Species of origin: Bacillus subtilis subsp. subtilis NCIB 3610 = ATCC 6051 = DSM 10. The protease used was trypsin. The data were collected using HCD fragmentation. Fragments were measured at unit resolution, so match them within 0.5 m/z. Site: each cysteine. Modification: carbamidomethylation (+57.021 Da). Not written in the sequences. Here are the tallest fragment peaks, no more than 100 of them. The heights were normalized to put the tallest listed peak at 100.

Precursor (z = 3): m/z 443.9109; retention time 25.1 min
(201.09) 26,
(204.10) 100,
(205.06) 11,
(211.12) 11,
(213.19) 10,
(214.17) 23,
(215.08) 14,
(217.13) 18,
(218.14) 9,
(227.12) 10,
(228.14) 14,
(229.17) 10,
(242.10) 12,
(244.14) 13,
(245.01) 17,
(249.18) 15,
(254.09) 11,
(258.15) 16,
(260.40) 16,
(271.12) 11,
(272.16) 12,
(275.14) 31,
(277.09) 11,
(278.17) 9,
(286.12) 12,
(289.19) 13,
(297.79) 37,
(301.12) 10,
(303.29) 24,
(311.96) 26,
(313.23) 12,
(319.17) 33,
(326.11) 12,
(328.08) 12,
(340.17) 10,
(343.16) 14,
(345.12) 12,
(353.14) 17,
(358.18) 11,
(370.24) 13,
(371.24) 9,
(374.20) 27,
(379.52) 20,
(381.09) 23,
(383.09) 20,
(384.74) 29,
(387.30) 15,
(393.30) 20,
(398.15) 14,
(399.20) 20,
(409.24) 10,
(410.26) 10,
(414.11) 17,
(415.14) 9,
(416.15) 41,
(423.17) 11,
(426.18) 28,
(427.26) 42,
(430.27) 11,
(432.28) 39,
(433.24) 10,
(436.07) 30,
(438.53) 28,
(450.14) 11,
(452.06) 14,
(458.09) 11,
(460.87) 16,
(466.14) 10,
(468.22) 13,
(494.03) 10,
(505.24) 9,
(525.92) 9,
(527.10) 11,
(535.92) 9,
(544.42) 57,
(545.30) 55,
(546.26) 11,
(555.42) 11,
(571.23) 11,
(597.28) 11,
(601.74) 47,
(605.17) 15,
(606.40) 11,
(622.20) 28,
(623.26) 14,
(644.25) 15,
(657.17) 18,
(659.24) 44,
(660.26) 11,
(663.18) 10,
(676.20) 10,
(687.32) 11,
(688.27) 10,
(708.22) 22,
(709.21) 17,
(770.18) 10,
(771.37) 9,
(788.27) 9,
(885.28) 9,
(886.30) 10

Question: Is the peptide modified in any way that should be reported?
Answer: The answer is no.

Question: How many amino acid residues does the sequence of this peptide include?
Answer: Length: 12 residues.

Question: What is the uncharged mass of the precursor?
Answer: Applying (m/z − 1.00728) × 3 yields 1328.711 Da.

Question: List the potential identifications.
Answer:
  KIGEGHYILDGK (99%)

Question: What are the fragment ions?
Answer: [(204.10, "y2"), (214.17, "a2"), (242.10, "b2"), (319.17, "y3"), (393.30, "b7^2+"), (423.17, "y7^2+"), (432.28, "y4"), (433.24, "y4 iso1"), (468.22, "b5-NH3"), (601.74, "y11^2+")]